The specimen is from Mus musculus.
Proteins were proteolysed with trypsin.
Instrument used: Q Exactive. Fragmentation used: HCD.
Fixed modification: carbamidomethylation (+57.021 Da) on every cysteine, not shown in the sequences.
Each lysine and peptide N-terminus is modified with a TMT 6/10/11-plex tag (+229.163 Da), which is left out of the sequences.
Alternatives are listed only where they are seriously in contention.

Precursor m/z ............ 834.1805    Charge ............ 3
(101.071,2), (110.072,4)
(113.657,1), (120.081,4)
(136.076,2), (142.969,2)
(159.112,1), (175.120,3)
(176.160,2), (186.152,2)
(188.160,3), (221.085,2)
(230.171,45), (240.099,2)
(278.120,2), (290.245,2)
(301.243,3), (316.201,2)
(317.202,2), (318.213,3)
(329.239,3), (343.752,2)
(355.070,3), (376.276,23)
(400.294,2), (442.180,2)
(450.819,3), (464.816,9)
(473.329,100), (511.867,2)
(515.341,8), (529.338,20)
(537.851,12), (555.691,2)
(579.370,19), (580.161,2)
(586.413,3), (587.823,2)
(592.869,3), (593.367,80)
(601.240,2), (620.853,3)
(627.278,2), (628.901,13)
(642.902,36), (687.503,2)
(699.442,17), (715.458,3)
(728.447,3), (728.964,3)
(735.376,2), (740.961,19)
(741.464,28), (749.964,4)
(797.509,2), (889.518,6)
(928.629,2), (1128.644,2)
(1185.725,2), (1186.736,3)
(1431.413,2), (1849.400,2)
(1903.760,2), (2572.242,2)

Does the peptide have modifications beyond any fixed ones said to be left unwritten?
No modifications to list.

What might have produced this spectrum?
VKLEEQVLTISSEIPK (0.99)

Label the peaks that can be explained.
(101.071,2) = Q immonium, (110.072,4) = n/a
(113.657,1) = n/a, (120.081,4) = n/a
(136.076,2) = n/a, (142.969,2) = n/a
(159.112,1) = n/a, (175.120,3) = n/a
(176.160,2) = n/a, (186.152,2) = n/a
(188.160,3) = n/a, (221.085,2) = n/a
(230.171,45) = intact tag, (240.099,2) = n/a
(278.120,2) = n/a, (290.245,2) = n/a
(301.243,3) = a1, (316.201,2) = n/a
(317.202,2) = n/a, (318.213,3) = n/a
(329.239,3) = b1, (343.752,2) = b2++
(355.070,3) = n/a, (376.276,23) = y1
(400.294,2) = b3++, (442.180,2) = n/a
(450.819,3) = n/a, (464.816,9) = b4++
(473.329,100) = y2, (511.867,2) = n/a
(515.341,8) = n/a, (529.338,20) = b5++
(537.851,12) = n/a, (555.691,2) = n/a
(579.370,19) = n/a, (580.161,2) = n/a
(586.413,3) = y3, (587.823,2) = n/a
(592.869,3) = n/a, (593.367,80) = b6++
(601.240,2) = n/a, (620.853,3) = n/a
(627.278,2) = n/a, (628.901,13) = n/a
(642.902,36) = b7++, (687.503,2) = n/a
(699.442,17) = b8++, (715.458,3) = y4
(728.447,3) = n/a, (728.964,3) = n/a
(735.376,2) = n/a, (740.961,19) = b9-H2O++
(741.464,28) = b9-H2O++ M+1, (749.964,4) = b9++
(797.509,2) = b10-H2O++, (889.518,6) = y6
(928.629,2) = b4, (1128.644,2) = n/a
(1185.725,2) = b6, (1186.736,3) = b6 M+1
(1431.413,2) = n/a, (1849.400,2) = n/a
(1903.760,2) = n/a, (2572.242,2) = n/a

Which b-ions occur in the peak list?
b1, b2, b3, b4, b5, b6, b7, b8 and b9.

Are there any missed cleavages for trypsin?
Number missed: 1, directly after K2.

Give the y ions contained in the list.
y1, y2, y3, y4 and y6.